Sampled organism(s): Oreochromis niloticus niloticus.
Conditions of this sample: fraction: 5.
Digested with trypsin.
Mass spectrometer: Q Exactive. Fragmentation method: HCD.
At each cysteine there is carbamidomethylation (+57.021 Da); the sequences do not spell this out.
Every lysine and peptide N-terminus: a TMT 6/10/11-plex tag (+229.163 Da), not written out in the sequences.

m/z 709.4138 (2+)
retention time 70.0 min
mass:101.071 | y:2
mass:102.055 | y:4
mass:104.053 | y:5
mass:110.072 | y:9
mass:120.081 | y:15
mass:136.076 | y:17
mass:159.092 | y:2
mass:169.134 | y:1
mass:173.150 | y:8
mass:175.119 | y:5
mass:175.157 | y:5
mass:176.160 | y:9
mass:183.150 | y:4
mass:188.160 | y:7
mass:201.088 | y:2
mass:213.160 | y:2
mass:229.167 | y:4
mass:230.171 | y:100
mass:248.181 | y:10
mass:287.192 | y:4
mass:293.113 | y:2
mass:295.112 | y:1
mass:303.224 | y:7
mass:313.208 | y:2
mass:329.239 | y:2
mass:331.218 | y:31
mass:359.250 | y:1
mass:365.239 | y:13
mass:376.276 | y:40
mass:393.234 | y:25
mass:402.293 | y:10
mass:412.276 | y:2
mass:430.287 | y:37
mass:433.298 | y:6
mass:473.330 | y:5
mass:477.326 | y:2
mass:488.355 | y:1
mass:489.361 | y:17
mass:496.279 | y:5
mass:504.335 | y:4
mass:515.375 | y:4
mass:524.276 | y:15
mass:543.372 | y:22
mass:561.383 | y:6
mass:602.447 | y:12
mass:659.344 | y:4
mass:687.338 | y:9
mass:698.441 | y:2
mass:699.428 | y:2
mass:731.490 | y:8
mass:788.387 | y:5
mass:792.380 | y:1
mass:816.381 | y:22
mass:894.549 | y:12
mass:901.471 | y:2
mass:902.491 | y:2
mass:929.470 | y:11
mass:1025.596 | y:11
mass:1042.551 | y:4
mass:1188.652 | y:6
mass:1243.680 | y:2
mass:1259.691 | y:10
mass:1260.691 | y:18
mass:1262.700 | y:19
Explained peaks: {"y(1)": 376.276, "y(2)": 489.361, "y(3)": 602.447, "y(4)": 731.490, "y(5)": 894.549, "y(6)": 1025.596, "b(1)": 393.234, "b(2)": 524.276, "b(3)": 687.338, "b(4)": 816.381, "b(5)": 929.470, "b(6)": 1042.551, "y(1)-NH3": 359.250, "a(1)": 365.239, "a(2)": 496.279, "a(3)": 659.344, "a(4)": 788.387, "a(5)": 901.471, "E immonium": 102.055, "M immonium": 104.053, "Y immonium": 136.076, "tag ion": 230.171}
ID: YMYEILK - low, 50% or YMYELLK - low, 50%
Mass alone cannot separate the I and L versions.
Precursor neutral mass: 1416.813 Da